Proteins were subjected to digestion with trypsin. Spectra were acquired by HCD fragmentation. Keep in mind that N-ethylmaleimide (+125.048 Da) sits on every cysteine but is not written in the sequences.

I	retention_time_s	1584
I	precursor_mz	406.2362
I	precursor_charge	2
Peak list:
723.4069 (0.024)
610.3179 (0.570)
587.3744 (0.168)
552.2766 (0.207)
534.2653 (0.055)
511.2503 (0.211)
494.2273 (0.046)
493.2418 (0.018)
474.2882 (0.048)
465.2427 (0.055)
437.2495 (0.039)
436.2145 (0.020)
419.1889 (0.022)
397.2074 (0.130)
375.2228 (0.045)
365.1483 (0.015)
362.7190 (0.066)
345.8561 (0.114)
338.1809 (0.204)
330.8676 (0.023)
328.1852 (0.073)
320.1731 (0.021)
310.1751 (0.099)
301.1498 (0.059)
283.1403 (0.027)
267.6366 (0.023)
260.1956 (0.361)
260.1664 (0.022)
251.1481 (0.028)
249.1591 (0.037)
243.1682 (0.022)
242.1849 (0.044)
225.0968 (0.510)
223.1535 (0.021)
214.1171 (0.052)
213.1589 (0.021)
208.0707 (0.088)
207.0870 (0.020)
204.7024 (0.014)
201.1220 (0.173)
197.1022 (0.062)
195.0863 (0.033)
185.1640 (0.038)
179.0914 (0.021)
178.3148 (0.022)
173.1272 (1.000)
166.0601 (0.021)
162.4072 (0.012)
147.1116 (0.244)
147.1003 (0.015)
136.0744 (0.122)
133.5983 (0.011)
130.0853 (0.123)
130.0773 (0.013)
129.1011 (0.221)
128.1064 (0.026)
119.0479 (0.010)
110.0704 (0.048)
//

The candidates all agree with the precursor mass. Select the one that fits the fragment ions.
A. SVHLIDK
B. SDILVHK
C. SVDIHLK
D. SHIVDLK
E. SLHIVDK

Answer: D
b and y ion matches: 4 for A, 2 for B, 4 for C, 10 for D and 5 for E.

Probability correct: 99%
Fragment ions: {"110.0704": "immonium H", "129.1011": "y1-H2O", "130.0853": "y1-NH3", "147.1116": "y1", "197.1022": "a2", "207.0870": "b2-H2O", "225.0968": "b2", "242.1849": "y2-H2O", "243.1682": "y2-NH3", "260.1956": "y2", "267.6366": "b5-H2O++", "320.1731": "b3-H2O", "328.1852": "internal IVD", "338.1809": "b3", "362.7190": "y6++", "375.2228": "y3", "437.2495": "b4", "465.2427": "internal HIVD", "474.2882": "y4", "534.2653": "b5-H2O", "552.2766": "b5", "587.3744": "y5"}